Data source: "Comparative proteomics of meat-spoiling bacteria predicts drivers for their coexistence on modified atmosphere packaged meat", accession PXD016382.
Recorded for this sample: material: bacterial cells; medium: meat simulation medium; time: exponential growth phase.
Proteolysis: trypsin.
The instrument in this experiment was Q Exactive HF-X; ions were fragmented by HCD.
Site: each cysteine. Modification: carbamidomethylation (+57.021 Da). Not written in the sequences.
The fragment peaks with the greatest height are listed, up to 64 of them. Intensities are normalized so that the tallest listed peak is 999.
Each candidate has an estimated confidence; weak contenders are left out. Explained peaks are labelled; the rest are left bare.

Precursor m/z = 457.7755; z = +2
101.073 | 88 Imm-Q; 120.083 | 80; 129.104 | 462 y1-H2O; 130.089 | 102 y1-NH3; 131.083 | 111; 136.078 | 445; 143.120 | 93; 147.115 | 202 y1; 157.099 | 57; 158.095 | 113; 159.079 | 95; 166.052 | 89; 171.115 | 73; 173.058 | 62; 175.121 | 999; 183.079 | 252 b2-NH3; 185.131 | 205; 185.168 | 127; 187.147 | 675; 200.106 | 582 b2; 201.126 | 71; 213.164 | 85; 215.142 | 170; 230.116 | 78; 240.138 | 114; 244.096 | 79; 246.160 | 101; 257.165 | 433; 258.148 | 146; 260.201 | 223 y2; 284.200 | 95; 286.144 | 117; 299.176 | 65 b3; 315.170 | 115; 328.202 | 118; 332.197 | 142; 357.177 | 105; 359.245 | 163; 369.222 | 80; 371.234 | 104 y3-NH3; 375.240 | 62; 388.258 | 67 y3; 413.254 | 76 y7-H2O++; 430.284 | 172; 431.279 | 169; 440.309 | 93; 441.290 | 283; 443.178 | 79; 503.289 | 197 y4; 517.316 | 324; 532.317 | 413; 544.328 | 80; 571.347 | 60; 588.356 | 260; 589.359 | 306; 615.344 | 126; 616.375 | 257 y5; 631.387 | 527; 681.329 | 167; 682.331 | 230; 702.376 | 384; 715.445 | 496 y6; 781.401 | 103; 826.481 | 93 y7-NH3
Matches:
#1 AQVIDQLK - 99%
Modified residues: none
Chemical formula: C40H71N11O13
Share of listed intensity explained: 26%
Cleavages seen: 6 of 7
Observed mass: 913.536 Da
Order not fixed by the main ion series: A1-Q2
Likely interfering peptide: KGSTSYGVASALAR, charge 3, m/z 456.59; its peaks: y1 (175.121), y2 (246.160), y3 (359.245), y4 (430.284), y5 (517.316), y6 (588.356), b7 (681.329)